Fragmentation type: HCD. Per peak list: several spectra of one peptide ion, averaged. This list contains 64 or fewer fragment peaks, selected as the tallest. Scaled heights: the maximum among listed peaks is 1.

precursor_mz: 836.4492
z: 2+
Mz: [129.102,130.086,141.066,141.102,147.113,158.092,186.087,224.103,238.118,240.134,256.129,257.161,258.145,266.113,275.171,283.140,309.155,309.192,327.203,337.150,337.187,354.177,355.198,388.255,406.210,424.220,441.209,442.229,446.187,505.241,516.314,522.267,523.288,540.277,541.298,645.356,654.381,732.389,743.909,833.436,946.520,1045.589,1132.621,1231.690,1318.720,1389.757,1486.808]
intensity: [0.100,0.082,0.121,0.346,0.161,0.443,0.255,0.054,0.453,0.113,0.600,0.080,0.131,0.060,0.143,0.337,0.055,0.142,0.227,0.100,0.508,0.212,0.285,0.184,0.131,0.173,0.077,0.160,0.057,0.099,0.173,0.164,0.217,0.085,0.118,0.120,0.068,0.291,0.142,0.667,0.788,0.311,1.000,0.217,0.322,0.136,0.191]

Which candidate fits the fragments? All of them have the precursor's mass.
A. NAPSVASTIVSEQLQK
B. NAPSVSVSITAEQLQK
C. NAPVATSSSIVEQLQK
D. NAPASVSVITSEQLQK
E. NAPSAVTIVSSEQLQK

Best fit: D
Matched b and y ions by option: 15 for A, 10 for B, 10 for C, 20 for D and 15 for E.

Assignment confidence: secure, 99%
Peak annotations: 129.10 [y1-H2O] | 130.09 [y1-NH3] | 147.11 [y1] | 158.09 [a2] | 186.09 [b2] | 238.12 [PAS-H2O internal] | 240.13 [APA internal] | 256.13 [PAS internal] | 257.16 [y2-H2O] | 258.15 [y2-NH3] | 266.11 [b3-NH3] | 275.17 [y2] | 283.14 [b3] | 337.15 [b4-NH3] | 354.18 [b4] | 355.20 [PASV internal] | 388.26 [y3] | 441.21 [b5] | 442.23 [PASVS internal] | 446.19 [TSEQ internal] | 516.31 [y4] | 522.27 [b6-H2O] | 540.28 [b6] | 541.30 [PASVSV internal] | 645.36 [y5] | 732.39 [y6] | 743.91 [y14^2] | 833.44 [y7] | 946.52 [y8] | 1045.59 [y9] | 1132.62 [y10] | 1231.69 [y11] | 1318.72 [y12] | 1389.76 [y13] | 1486.81 [y14]